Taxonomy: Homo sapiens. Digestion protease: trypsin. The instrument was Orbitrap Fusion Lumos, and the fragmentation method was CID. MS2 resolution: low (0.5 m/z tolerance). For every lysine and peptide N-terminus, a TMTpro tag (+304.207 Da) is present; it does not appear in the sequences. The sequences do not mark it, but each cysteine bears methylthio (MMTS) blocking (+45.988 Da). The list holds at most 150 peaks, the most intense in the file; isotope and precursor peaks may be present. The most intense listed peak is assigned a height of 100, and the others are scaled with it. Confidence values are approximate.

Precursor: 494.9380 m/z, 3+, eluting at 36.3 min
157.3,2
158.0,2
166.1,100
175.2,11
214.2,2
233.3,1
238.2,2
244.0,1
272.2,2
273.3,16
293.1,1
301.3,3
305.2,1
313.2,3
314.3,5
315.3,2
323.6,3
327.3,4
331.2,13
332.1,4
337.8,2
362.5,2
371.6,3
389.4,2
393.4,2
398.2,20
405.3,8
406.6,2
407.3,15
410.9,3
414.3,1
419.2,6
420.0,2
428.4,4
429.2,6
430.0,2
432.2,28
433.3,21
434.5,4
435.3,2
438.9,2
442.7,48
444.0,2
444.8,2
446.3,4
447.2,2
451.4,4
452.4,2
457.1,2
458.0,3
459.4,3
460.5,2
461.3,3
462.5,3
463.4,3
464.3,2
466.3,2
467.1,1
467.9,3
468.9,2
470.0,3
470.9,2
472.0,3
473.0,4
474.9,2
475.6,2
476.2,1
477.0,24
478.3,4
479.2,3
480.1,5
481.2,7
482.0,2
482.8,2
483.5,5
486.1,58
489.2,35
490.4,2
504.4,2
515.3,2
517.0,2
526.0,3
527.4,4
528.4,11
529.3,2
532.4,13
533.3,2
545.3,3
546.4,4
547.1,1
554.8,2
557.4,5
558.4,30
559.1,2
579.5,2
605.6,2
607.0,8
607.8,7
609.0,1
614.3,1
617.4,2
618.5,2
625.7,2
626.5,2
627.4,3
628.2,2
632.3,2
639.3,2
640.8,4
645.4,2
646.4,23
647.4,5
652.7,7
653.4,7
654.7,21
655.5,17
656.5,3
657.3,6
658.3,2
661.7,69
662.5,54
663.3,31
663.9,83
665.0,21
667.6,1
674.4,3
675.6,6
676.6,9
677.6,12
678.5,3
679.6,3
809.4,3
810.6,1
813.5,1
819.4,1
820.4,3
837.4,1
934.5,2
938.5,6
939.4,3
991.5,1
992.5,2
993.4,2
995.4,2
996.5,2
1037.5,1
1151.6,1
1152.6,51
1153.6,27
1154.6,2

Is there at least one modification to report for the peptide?
None.

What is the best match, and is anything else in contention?
QVNYEVDRR
Assignment confidence: 99%
Alternatives: none found

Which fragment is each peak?
175.2 y1, 331.2 y2, 166.1 y2(2+), 446.3 y3, 545.3 y4, 273.3 y4(2+), 674.4 y5, 337.8 y5(2+), 419.2 y6(2+), 526.0 y8(2+), 532.4 b2, 646.4 b3, 809.4 b4, 938.5 b5, 1152.6 b7, 654.7 b8(2+), 313.2 y2-H2O, 429.2 y3-NH3, 528.4 y4-NH3, 515.3 b2-NH3, 405.3 a1 or b4(2+), 489.2 p-H2O(3+), 430.0 y3-NH3+i, 447.2 y3+i, 529.3 y4-NH3+i, 533.3 b2+i, 647.4 b3+i, 810.6 b4+i, 939.4 b5+i, 1153.6 b7+i

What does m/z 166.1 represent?
The signal at m/z 166.1 is annotated y2(2+): the last 2 residues (RR), charge 2+.